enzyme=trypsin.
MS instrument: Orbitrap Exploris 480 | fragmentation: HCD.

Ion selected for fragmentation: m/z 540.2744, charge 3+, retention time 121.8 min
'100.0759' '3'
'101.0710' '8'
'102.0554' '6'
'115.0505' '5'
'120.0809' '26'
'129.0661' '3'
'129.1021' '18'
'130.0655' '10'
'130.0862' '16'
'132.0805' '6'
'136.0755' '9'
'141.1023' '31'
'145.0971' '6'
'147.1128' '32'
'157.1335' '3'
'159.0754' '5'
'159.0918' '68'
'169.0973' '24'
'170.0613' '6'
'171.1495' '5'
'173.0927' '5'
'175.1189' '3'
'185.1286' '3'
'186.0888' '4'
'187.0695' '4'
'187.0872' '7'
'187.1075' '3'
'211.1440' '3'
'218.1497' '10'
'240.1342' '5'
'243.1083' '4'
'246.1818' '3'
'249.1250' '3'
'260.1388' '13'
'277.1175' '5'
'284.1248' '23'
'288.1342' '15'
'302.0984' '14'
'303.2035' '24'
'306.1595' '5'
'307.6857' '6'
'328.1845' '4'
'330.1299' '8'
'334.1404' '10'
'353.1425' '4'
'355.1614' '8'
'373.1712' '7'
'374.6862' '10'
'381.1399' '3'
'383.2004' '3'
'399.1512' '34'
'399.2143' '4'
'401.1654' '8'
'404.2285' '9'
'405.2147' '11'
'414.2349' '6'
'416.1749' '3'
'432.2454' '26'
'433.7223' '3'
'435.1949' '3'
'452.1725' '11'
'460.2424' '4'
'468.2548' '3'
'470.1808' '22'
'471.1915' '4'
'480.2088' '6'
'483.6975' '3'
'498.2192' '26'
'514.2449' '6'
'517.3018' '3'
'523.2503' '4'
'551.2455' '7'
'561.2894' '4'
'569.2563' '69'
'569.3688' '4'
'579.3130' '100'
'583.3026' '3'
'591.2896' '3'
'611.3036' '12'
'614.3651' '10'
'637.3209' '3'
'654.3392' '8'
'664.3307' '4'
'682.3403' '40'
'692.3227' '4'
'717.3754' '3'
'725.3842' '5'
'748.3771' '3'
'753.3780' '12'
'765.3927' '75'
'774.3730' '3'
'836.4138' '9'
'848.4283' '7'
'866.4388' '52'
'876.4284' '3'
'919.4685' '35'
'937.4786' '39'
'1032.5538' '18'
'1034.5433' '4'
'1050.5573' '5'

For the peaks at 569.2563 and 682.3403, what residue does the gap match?
Observed difference: 113.0840. Matching residue: leucine or isoleucine (L/I). Residue mass: 113.0841.

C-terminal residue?
Lysine, i.e. K.

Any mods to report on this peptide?
The answer is no.

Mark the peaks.
immonium E = 102.0554; immonium F = 120.0809; y1-H2O = 129.1021; y1-NH3 = 130.0862; a2 = 141.1023; internal-AT-CO = 145.0971; y1 = 147.1128; internal-LA-CO = 157.1335; internal-AD-CO = 159.0754; immonium W = 159.0918; b2 = 169.0973; internal-AT = 173.0927; internal-LA = 185.1286; internal-AD = 187.0695; b3 = 240.1342; y2 = 246.1818; internal-FE-CO = 249.1250; internal-TW-CO = 260.1388; internal-FE = 277.1175; internal-PAD = 284.1248; internal-TW = 288.1342; internal-ADD = 302.0984; y3 = 303.2035; internal-DVL = 328.1845; internal-DDV = 330.1299; internal-FEG = 334.1404; b4 = 355.1614; y6-NH3^2 = 374.6862; y6^2 = 383.2004; internal-PADD = 399.1512; internal-ADDV = 401.1654; y4-H2O = 414.2349; y4 = 432.2454; y7^2 = 433.7223; b5-H2O = 452.1725; internal-PADDV = 498.2192; b6-H2O = 551.2455; b6 = 569.2563; y5 = 579.3130; internal-PADDVL = 611.3036; b7-H2O = 664.3307; b7 = 682.3403; a8 = 725.3842; b8 = 753.3780; y6 = 765.3927; b9-H2O = 836.4138; y7-H2O = 848.4283; y7 = 866.4388; y8-H2O = 919.4685; y8 = 937.4786; y9-H2O = 1032.5538; y9 = 1050.5573

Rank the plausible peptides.
APADDVLATWFEGVK
P(correct): 99%
Close rivals: none found

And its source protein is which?
Parvulin-like PPIase (ppiD, Q1MGE3, Rhizobium johnstonii), residues 207 to 221 (shared; other genes: 6).